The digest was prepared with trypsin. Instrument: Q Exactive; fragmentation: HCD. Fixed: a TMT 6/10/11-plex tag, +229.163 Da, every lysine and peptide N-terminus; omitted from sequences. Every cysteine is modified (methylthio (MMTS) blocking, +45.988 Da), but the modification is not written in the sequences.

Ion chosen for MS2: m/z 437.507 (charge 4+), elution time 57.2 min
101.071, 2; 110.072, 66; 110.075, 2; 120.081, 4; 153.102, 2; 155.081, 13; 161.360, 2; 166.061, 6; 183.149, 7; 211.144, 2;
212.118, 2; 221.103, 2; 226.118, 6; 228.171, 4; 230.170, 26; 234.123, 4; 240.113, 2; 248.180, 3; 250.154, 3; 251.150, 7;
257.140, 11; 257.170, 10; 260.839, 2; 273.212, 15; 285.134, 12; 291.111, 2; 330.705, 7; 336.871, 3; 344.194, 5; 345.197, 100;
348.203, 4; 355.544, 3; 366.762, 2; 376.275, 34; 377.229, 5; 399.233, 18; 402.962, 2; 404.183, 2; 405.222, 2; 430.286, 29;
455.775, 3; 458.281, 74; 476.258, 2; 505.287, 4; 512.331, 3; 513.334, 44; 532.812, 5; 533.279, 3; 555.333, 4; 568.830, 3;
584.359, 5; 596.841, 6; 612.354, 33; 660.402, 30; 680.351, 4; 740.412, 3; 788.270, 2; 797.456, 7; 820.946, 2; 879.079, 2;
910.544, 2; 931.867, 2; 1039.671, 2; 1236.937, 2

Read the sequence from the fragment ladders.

Precursor record: m/z 437.507 | charge 4+ | neutral mass 1745.999 Da.

The y-ion series, read from the C-terminus, with a start of 19.018 (water plus a proton):
y1 376.275: +357.257 = K(+229.16)
y2 513.334: +137.059 = H
y3 660.402: +147.068 = F
y4 797.456: +137.054 = H
y5 910.544: +113.088 = L/I
How far from the last y ion to MH+? 836.46 = a gap of unknown composition

For the b series, read from the N-terminus and start from a proton (1.007):
b1 345.197: +344.190 = D with the terminal +229.16
b2 458.281: +113.084 = L/I
b3 555.333: +97.052 = P
b4 612.354: +57.021 = G
b(n) 740.412: +128.058 = a mass that would fit Q, or A + G

Joining the ladders at b 740.412 and y 910.544: 97.06 = P

Result: DLPG(128.058 Da)PLHFHK, incomplete where a mass is shown. L stands for leucine or isoleucine, which have the same mass.

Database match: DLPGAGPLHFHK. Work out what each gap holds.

The gap of 128.058 is AG, calculated 128.059.
Its calculated mass is 1745.998 Da, and the precursor gives 1745.999.

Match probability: 0.99
What each peak is:
110.07	imm. H
120.08	imm. F
155.08	int PG
183.15	int LP-CO
211.14	int LP
226.12	int PGA
230.17	whole tag
251.15	int LH
257.14	int HF-CO
257.17	y2++
285.13	int HF
330.71	y3++
345.20	b1
348.20	int PLH
355.54	y7+++
376.28	y1
399.23	y4++
405.22	int GPLH
430.29	a2
455.78	y5++
458.28	b2
513.33	y2
532.81	y7++
555.33	b3
584.36	a4
596.84	y9++
612.35	b4
660.40	y3
740.41	b6
797.46	y4
910.54	y5